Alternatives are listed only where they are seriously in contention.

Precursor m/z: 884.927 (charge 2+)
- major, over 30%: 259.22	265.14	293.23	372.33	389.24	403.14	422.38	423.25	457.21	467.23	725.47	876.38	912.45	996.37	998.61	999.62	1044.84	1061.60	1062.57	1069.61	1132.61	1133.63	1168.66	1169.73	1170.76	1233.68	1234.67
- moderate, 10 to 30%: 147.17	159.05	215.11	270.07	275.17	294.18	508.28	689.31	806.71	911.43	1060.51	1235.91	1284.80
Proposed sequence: GVGTGLNTASSSYNANQK [secure]
Modified residues: none
Elemental formula: C72H117N23O29
Share of listed intensity explained: 32%
Cleavages seen: 9 of 17
Protein: SLH family protein (DR_1124, Q9RVA5)
Position in protein: 392-409
Species: Deinococcus radiodurans
Precursor neutral mass: 1767.839 Da
Order not shown by the fragments: G1-G5, S11-A15
Marked peaks: 147.17 y1 | 275.17 y2 | 372.33 b5 | 389.24 y3 | 467.23 b6-H2O | 876.38 parent-H2O^2 | 911.43 y8 | 998.61 y9 | 999.62 y9 13C | 1069.61 y10 | 1170.76 y11 | 1284.80 y12

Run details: Cleaved with trypsin. MS/MS fragmentation: HCD. Fragment m/z values are accurate only to about 0.5.